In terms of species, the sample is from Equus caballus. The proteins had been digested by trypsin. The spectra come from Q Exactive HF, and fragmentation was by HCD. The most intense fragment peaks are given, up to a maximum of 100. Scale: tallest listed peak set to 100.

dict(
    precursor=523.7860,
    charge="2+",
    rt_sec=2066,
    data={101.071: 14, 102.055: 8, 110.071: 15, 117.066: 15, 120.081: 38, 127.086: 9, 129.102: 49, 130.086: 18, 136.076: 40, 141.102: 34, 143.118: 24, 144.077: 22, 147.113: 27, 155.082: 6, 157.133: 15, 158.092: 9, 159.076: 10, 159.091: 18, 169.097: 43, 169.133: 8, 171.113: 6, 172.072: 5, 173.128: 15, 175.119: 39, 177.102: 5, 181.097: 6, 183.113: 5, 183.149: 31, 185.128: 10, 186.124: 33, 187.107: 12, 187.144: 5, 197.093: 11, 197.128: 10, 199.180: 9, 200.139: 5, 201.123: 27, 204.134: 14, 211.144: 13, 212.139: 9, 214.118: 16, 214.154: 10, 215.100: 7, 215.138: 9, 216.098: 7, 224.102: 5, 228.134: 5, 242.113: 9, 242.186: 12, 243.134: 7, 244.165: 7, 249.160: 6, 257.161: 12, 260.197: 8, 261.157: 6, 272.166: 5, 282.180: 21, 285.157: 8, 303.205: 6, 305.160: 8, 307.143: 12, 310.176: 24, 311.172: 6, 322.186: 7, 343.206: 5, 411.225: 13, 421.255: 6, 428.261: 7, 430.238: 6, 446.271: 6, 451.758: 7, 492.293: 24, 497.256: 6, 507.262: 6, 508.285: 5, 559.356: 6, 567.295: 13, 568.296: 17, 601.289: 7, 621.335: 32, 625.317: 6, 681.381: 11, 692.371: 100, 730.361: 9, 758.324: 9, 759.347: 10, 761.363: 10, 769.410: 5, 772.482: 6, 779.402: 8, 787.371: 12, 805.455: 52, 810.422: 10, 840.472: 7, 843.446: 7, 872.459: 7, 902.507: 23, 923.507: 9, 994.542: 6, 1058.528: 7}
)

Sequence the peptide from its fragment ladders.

The precursor is at m/z 523.7860, its charge is 2+, and its neutral mass is 1045.557 Da.

From a start of water plus a proton (19.018), the y ions read from the C-terminal end:
y1 175.119: +156.101 = R
y2 322.186: +147.067 = F
y3 421.255: +99.069 = V
y4 492.293: +71.038 = A
y5 621.335: +129.042 = E
y6 692.371: +71.036 = A
y7 805.455: +113.084 = L/I
y8 902.507: +97.052 = P
Delta (MH+ - last y): 144.06 = S with the terminal +57.02

The peptide comes out as (cam)-SPIAEAVFR, calculated mass 1045.556 Da. The steps do not tell L from I, so the letters chosen there are not shown by the ladders.

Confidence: 85%
Assigned peaks:
692.371: y(6)
805.455: y(7)
175.119: y(1)
120.081: F immonium
621.335: y(5)
492.293: y(4)
902.507: y(8)
282.180: int PIA
214.118: a(2)
117.066: a(1)
411.225: int PIAE
158.092: y(1)-NH3
242.113: b(2)
102.055: E immonium
305.160: y(2)-NH3
451.758: y(8) 2+
322.186: y(2)
311.172: y(5) 2+
421.255: y(3)
224.102: b(2)-H2O